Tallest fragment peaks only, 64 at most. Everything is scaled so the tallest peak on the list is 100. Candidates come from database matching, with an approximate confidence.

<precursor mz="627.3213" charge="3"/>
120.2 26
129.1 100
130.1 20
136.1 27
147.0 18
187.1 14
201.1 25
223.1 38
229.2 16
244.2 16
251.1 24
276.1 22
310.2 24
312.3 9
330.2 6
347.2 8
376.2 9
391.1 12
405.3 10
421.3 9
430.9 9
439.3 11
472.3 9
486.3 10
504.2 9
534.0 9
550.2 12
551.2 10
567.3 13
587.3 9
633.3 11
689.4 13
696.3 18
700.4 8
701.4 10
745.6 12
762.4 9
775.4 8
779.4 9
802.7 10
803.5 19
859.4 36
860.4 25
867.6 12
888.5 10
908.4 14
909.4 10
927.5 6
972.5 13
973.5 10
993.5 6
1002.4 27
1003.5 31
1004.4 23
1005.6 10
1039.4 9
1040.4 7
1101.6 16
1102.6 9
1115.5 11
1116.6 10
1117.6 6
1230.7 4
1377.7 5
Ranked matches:
  FKDIFQEIYEKEYK: secure, 99%
Modified residues: none
Calculated monoisotopic mass: 1878.9404 Da
Error: +0.9 ppm
Matched intensity: 53%
Cleavages seen: 11 of 13
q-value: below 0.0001
Residues whose order the peaks leave open: F1-K2, F5-Q6
Explained peaks:
129.1 y1-H2O
136.1 Y immonium
147.0 y1
276.1 b2
310.2 y2
391.1 b3
439.3 y3
486.3 b4-H2O
504.2 b4
550.2 y4-NH3
567.3 y4
633.3 b5-H2O
696.3 y5
745.6 y11^2+
762.4 b6-NH3
779.4 b6
859.4 y6
860.4 y6 iso1
867.6 b13^2+
908.4 b7
972.5 y7
973.5 y7 iso1
993.5 a8
1003.5 b8-H2O
1004.4 b8-H2O iso1
1101.6 y8
1102.6 y8 iso1

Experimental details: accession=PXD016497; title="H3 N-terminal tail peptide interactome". The sample under study is from Xenopus laevis. Conditions of this sample: material: egg extract; extract: biotinylated H3.3 N-terminal tail peptide pull-down, streptavidin beads. The peptides result from digestion with trypsin. The spectra come from Orbitrap Fusion, and fragmentation was by HCD. Low-resolution MS/MS; allow 0.5 m/z on fragment masses.